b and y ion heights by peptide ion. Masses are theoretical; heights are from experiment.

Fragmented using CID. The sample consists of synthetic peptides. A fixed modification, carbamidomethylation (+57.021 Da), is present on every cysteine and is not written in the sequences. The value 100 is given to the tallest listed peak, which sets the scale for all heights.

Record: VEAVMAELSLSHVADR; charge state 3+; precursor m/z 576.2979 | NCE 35
(175.119,1) y1
(229.118,32) b2
(290.146,1) y2
(299.159,1) y5 2+
(300.155,14) b3
(342.675,3) y6 2+
(361.183,2) y3
(399.217,15) y7 2+
(399.224,15) b4
(442.733,6) y8 2+
(460.251,2) y4
(499.275,5) y9 2+
(530.264,7) b5
(563.796,15) y10 2+
(597.310,2) y5
(599.315,37) y11 2+
(601.301,2) b6
(634.321,1) b12 2+
(664.835,100) y12 2+
(683.855,1) b13 2+
(684.342,3) y6
(714.369,52) y13 2+
(730.344,1) b7
(776.887,1) b15 2+
(797.426,1) y7
(814.409,35) y15 2+
(843.428,1) b8
(884.458,1) y8
(930.460,1) b9
(997.543,1) y9
(1043.544,1) b10
(1126.585,1) y10
(1130.576,1) b11
(1197.622,1) y11
(1267.635,1) b12

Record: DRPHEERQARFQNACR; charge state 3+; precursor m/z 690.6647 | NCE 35
(253.627,1) b4 2+
(272.135,17) b2
(318.148,1) b5 2+
(335.150,1) y2
(369.188,1) b3
(382.670,1) b6 2+
(398.182,1) y6 2+
(406.187,3) y3
(460.720,4) b7 2+
(476.233,1) y7 2+
(506.247,6) b4
(511.751,8) y8 2+
(520.230,7) y4
(524.750,3) b8 2+
(560.268,3) b9 2+
(575.780,23) y9 2+
(635.290,50) b5
(653.831,85) y10 2+
(711.853,2) b11 2+
(718.352,55) y11 2+
(764.332,16) b6
(775.882,6) b12 2+
(782.874,8) y12 2+
(795.357,11) y6
(832.904,1) b13 2+
(851.403,8) y13 2+
(868.422,3) b14 2+
(899.929,100) y14 2+
(920.433,4) b7
(951.458,1) y7
(1022.495,1) y8
(1119.529,1) b9
(1150.553,1) y9

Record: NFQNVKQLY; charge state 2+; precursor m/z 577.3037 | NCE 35
(182.081,17) y1
(262.119,8) b2
(276.163,1) y4 2+
(295.165,12) y2
(366.195,1) b6 2+
(382.719,1) y6 2+
(390.177,9) b3
(423.224,7) y3
(430.225,22) b7 2+
(446.748,5) y7 2+
(486.767,100) b8 2+
(504.220,7) b4
(520.282,6) y8 2+
(551.319,43) y4
(603.289,46) b5
(650.387,7) y5
(731.383,11) b6
(764.430,19) y6
(859.442,43) b7
(892.489,21) y7
(972.526,48) b8
(1039.557,1) y8

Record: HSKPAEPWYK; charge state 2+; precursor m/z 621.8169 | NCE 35
(225.098,25) b2
(261.145,1) b5 2+
(310.176,7) y2
(353.193,8) b3
(374.193,1) b7 2+
(397.198,1) y6 2+
(445.724,3) y7 2+
(450.246,1) b4
(467.233,1) b8 2+
(496.255,4) y3
(509.771,6) y8 2+
(521.283,4) b5
(548.764,50) b9 2+
(553.287,15) y9 2+
(593.308,48) y4
(650.326,26) b6
(722.351,3) y5
(747.378,2) b7
(793.388,3) y6
(890.441,100) y7
(933.458,9) b8
(1018.536,40) y8
(1096.521,10) b9
(1105.568,13) y9

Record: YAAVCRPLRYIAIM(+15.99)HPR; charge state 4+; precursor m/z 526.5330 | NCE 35
(175.119,1) y1
(186.094,1) y4 3+
(205.119,1) y3 2+
(235.108,4) b2
(272.172,2) y2
(278.637,1) y4 2+
(285.162,1) y7 3+
(306.145,1) b3
(335.179,1) y5 2+
(339.516,1) y8 3+
(361.176,1) b6 2+
(363.199,1) b9 3+
(370.697,1) y6 2+
(391.550,1) y9 3+
(405.213,1) b4
(409.231,4) y3
(417.554,1) b10 3+
(427.239,1) y7 2+
(429.245,1) y10 3+
(455.248,1) b11 3+
(461.596,1) y11 3+
(466.245,1) b8 2+
(516.622,4) b13 3+
(544.295,1) b9 2+
(556.266,2) y4
(565.634,2) b14 3+
(566.973,6) y13 3+
(586.821,1) y9 2+
(599.996,10) y14 3+
(611.320,2) b15 3+
(623.675,100) y15 3+
(643.671,4) b16 3+
(669.350,1) y5
(682.369,2) b11 2+
(691.890,2) y11 2+
(717.887,5) b12 2+
(721.345,1) b6
(740.387,2) y6
(774.429,5) b13 2+
(818.398,1) b7
(853.471,1) y7
(899.490,1) y14 2+
(916.477,1) b15 2+
(931.482,1) b8
(965.003,1) b16 2+
(970.527,1) y16 2+
(1016.535,1) y8
(1087.583,1) b9

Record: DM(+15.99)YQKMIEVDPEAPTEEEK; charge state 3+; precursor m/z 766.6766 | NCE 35
(263.070,1) b2
(276.155,2) y2
(318.148,1) y5 2+
(341.647,1) b5 2+
(366.674,1) y6 2+
(405.198,2) y3
(426.133,2) b3
(463.709,2) b7 2+
(466.714,1) y8 2+
(515.240,100) y9 2+
(528.230,10) b8 2+
(534.241,2) y4
(554.192,3) b4
(572.754,13) y10 2+
(577.765,23) b9 2+
(622.288,6) y11 2+
(635.278,31) b10 2+
(635.288,31) y5
(682.286,3) b5
(683.805,4) b11 2+
(686.809,2) y12 2+
(732.341,33) y6
(743.351,3) y13 2+
(748.326,22) b12 2+
(783.844,10) b13 2+
(803.378,15) y7
(808.872,1) y14 2+
(813.327,4) b6
(832.371,1) b14 2+
(926.411,15) b7
(932.421,6) y8
(936.948,1) y16 2+
(947.416,3) b16 2+
(1011.937,2) b17 2+
(1029.474,66) y9
(1055.454,11) b8
(1144.500,18) y10
(1154.522,10) b9
(1243.569,2) y11
(1269.549,36) b10
(1366.602,1) b11
(1372.611,1) y12
(1495.644,1) b12
(1566.682,1) b13

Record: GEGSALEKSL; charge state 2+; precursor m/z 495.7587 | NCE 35
(187.071,45) b2
(219.134,60) y2
(244.093,23) b3
(295.181,6) y5 2+
(331.125,25) b4
(347.229,83) y3
(374.216,13) y7 2+
(386.695,13) b8 2+
(402.162,48) b5
(402.727,48) y8 2+
(430.211,73) b9 2+
(467.248,58) y9 2+
(476.271,87) y4
(515.246,23) b6
(589.356,95) y5
(644.289,49) b7
(660.393,59) y6
(747.425,27) y7
(772.384,68) b8
(804.446,100) y8
(859.416,77) b9
(933.489,1) y9

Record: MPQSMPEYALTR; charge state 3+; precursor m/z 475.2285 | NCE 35
(175.119,12) y1
(195.129,4) y3 2+
(229.101,25) b2
(276.167,44) y2
(312.179,1) y5 2+
(357.159,2) b3
(376.701,1) y6 2+
(389.251,1) y3
(425.227,4) y7 2+
(444.191,100) b4
(460.288,13) y4
(534.263,2) y9 2+
(575.232,1) b5
(598.292,1) y10 2+
(646.819,14) y11 2+
(672.284,1) b6
(801.327,6) b7

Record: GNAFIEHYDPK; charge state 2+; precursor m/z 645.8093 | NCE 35
(243.109,7) b3
(244.166,31) y2
(330.161,1) y5 2+
(359.193,3) y3
(385.185,5) b7 2+
(390.177,8) b4
(394.682,1) y6 2+
(451.224,3) y7 2+
(466.717,1) b8 2+
(503.261,5) b5
(522.256,12) y4
(524.759,16) y8 2+
(560.277,17) y9 2+
(572.757,4) b10 2+
(617.299,15) y10 2+
(632.304,3) b6
(659.315,11) y5
(769.363,8) b7
(788.357,37) y6
(901.441,39) y7
(932.426,8) b8
(1047.453,100) b9
(1048.510,37) y8
(1119.547,3) y9
(1144.506,2) b10

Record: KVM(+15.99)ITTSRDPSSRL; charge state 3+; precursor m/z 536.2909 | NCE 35
(188.107,1) b3 2+
(188.121,1) y3 2+
(228.171,3) b2
(231.637,1) y4 2+
(244.649,1) b4 2+
(280.164,2) y5 2+
(288.203,1) y2
(295.173,1) b5 2+
(337.677,1) y6 2+
(345.696,1) b6 2+
(375.206,2) b3
(375.235,2) y3
(389.212,1) b7 2+
(415.728,1) y7 2+
(459.244,4) y8 2+
(462.267,3) y4
(467.263,4) b8 2+
(509.767,36) y9 2+
(559.320,100) y5
(560.291,53) y10 2+
(573.303,1) b10 2+
(589.338,1) b5
(616.819,24) b11 2+
(616.833,24) y11 2+
(660.335,3) b12 2+
(674.347,12) y6
(690.351,52) y12 2+
(690.385,52) b6
(738.385,1) b13 2+
(739.885,56) y13 2+
(777.417,1) b7
(830.448,1) y7
(917.480,1) y8
(933.519,1) b8
(1018.528,1) y9
(1048.546,1) b9
(1119.575,1) y10
(1232.630,1) b11
(1232.659,1) y11
(1319.662,1) b12